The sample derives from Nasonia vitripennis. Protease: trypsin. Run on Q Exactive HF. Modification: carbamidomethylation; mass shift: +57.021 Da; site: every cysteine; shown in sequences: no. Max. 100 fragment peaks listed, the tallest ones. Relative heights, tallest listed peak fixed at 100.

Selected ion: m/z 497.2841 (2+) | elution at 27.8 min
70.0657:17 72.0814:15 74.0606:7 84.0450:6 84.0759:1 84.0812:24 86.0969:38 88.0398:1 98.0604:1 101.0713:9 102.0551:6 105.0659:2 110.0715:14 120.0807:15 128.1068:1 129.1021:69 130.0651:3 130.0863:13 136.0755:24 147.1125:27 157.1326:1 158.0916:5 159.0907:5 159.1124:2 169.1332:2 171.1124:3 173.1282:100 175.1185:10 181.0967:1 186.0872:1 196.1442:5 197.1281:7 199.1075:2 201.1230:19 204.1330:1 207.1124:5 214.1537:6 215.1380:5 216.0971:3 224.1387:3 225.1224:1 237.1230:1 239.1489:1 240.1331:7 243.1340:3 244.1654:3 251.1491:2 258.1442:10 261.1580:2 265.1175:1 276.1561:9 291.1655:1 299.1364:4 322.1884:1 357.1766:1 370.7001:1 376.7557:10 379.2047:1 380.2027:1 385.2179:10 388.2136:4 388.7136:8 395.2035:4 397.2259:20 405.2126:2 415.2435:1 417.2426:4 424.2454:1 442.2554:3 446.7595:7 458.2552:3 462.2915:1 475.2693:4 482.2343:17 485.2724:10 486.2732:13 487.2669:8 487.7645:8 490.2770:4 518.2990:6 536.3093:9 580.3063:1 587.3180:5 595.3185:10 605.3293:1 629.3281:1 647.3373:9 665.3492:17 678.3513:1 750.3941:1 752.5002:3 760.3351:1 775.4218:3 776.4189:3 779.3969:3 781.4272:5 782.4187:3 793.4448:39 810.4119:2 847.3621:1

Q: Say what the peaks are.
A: a2 (173.1282) | y1-H2O (129.1021) | y6 (793.4448) | imm L/I (86.0969) | y1 (147.1125) | imm K-NH3 (84.0812) | y6++ (397.2259) | b2 (201.1230) | y5 (665.3492) | imm V (72.0814) | imm F (120.0807) | y1-NH3 (130.0863) | y2-H2O (258.1442) | y5-H2O (647.3373) | y4 (536.3093) | y2 (276.1561) | y6-NH3++ (388.7136) | y7++ (446.7595) | a1 (74.0606) | imm E (102.0551) | y4-H2O (518.2990) | imm E-H2O (84.0450) | internal-LE-CO (215.1380) | b5-H2O (587.3180) | b4 (458.2552) | internal-LE (243.1340) | y6-NH3 (776.4189) | internal-KEF (405.2126) | internal-FL (261.1580) | b5 (605.3293) | internal-LE-H2O (225.1224)

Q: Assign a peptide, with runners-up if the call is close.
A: TVKEFLEK
Certainty: firm
Lower-ranked matches: -